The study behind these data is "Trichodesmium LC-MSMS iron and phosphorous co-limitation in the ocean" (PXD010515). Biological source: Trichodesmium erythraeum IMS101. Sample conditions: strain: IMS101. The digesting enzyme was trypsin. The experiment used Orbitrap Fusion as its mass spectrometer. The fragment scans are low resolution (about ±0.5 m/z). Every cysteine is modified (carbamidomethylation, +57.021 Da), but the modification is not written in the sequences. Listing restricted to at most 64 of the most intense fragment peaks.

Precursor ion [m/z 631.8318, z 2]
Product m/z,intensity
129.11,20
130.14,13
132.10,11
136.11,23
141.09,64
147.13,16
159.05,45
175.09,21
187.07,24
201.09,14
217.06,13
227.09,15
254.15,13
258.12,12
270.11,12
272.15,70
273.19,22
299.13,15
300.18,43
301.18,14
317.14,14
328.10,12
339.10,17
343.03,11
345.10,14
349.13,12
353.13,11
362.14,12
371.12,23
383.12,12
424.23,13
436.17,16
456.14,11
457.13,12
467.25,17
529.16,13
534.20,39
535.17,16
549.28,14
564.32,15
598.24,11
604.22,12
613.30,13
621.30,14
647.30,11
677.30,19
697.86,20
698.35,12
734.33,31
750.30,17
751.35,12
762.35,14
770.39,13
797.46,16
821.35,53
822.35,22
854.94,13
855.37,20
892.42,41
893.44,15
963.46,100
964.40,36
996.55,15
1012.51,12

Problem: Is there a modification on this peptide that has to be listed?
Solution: No, nothing to report.

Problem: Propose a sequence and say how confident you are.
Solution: {"LWAASSLGQMAK": "99%"}

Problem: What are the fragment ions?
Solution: {"129.11": "y1-H2O", "147.13": "y1", "159.05": "imm(W)", "201.09": "y2-NH3", "272.15": "a2", "300.18": "b2", "349.13": "y3", "353.13": "b3-H2O", "371.12": "b3", "424.23": "b4-H2O", "529.16": "b5", "534.20": "y5", "535.17": "y5 iso1", "598.24": "b6-H2O", "647.30": "y6", "734.33": "y7", "821.35": "y8", "822.35": "y8 iso1", "892.42": "y9", "893.44": "y9 iso1", "963.46": "y10", "964.40": "y10 iso1"}